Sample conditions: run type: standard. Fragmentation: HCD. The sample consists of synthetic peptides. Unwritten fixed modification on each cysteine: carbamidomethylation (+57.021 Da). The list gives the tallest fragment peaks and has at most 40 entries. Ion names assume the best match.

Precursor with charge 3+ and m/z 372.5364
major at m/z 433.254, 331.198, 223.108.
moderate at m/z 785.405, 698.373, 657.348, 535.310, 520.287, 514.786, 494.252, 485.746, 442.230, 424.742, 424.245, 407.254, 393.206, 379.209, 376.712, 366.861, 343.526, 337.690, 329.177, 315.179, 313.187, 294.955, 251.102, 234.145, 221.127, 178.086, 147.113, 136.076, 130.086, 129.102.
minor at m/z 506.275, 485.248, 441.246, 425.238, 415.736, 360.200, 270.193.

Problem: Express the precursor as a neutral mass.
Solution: M = (m/z − 1.00728) × 3 = 1114.587 Da.

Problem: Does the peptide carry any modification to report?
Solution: No modifications to list.

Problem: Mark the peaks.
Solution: 147.113: y1 +K, 234.145: y2 +S, 331.198: y3 +P, 376.712: y6 2+ +RHQ, 433.254: y7 2+ +L, 514.786: y8 2+ +Y, 343.526: y8 3+, 251.102: b2 +SY, 520.287: b4 +LR, 657.348: b5 +H, 329.177: b5 2+, 785.405: b6 +Q, 393.206: b6 2+, 485.248: b8 2+ +PS, 129.102: y1-H2O, 130.086: y1-NH3, 313.187: y3-H2O, 441.246: y4-H2O, 442.230: y4-NH3, 221.127: y4-H2O 2+, 424.245: y7-H2O 2+, 424.742: y7-NH3 2+, 506.275: y8-NH3 2+, 223.108: a2, 366.861: precursor-NH3 3+, 270.193: int LR, 407.254: int LRH, 535.310: int LRHQ, 136.076: imm. Y, 485.746: b8 2+ isotope

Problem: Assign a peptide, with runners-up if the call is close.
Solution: SYLRHQPSK, probability 0.99